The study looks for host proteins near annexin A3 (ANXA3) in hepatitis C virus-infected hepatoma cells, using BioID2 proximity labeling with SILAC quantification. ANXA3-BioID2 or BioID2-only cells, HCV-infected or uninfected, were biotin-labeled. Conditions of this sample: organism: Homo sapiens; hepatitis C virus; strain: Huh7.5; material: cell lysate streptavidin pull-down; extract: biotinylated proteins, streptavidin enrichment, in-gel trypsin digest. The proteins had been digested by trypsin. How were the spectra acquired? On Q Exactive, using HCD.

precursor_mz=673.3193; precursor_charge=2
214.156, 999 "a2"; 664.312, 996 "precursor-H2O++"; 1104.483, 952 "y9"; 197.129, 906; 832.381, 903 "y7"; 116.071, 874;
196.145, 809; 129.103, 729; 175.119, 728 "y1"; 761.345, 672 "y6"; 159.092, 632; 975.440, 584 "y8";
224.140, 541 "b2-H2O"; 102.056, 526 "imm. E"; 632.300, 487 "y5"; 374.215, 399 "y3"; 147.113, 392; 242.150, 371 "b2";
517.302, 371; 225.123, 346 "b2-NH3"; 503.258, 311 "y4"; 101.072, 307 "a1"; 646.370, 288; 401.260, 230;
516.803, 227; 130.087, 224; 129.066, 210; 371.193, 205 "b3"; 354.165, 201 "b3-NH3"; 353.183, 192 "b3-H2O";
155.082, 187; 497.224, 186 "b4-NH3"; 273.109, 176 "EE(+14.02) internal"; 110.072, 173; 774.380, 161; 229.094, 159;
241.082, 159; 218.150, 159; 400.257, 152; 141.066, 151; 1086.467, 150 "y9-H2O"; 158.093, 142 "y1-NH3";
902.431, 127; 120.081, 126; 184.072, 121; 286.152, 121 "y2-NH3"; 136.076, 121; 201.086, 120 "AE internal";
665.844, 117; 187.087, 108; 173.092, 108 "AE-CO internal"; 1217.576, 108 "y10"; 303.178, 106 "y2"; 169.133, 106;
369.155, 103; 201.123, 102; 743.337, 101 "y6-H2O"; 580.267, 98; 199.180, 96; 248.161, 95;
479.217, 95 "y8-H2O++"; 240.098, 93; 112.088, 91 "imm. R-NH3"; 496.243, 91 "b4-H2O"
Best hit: QLEE(+14.02)AEEEAQR - very likely, 90%
PTMs: methylation on E4
Elemental formula: C54H88N16O24
Error: +6.2 ppm
Explained intensity: 57%
Bond coverage: 10 of 10
Observed mass: 1344.624 Da
Stretches of unproven order: none